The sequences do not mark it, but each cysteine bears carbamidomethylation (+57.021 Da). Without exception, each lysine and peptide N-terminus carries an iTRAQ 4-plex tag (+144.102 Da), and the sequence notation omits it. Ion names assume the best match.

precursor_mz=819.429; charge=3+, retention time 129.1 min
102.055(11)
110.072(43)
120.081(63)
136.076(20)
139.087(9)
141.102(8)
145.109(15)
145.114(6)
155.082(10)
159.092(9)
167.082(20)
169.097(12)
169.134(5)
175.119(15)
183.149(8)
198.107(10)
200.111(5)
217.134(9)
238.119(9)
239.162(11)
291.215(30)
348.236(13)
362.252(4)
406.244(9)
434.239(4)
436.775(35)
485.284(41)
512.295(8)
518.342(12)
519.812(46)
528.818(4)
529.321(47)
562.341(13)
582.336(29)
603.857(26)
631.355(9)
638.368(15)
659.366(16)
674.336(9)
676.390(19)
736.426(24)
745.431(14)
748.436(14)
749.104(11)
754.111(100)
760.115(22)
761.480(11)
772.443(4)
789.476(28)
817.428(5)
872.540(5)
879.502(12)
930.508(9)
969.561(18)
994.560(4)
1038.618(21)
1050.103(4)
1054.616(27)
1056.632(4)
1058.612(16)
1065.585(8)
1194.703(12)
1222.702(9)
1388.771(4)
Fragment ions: {"120.081": "immonium F", "145.109": "cleaved tag", "291.215": "y1", "348.236": "y2", "436.775": "y7²⁺", "512.295": "b3-NH3", "518.342": "y4", "519.812": "y9-H3PO4²⁺", "529.321": "b3", "582.336": "int PTRGIG", "603.857": "y11-H3PO4²⁺", "659.366": "b4-NH3", "676.390": "b4", "761.480": "a5", "772.443": "b5-NH3", "789.476": "b5", "872.540": "y7", "1038.618": "y9-H3PO4", "1054.616": "b8-H3PO4", "1222.702": "b10-H3PO4"}
Putative peptide: RIDFIPVS(ph)PAPS(ph)PTRGIGK (firm, 99%)
Mods: phosphorylation on S8 and phosphorylation on S12; Elemental formula: C99[13C]6H176N28[15N]2O33P2; Calculated mass: 2455.2633 Da; Backbone bonds with an ion: 7 of 18; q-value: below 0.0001; Protein: P2R1A-PPP2R2A-interacting phosphatase regulator 1 (Pabir1, Q9DB52); Position in protein: 133-151; Organism: Mus musculus; Neutral mass: 2455.265 Da; Order taken from the database: R1-D3, P6-S12, P13-R15, G16-I17

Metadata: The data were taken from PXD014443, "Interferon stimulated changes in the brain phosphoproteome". The sample material stems from Mus musculus. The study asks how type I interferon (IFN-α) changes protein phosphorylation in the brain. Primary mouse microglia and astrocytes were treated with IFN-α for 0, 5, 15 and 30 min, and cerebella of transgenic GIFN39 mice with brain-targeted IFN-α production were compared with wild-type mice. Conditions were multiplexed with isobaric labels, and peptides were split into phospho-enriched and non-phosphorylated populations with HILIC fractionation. Sample details: material: primary astrocytes; extract: singly phosphorylated peptides; fraction: 2. Digestion: trypsin. Run on Q Exactive.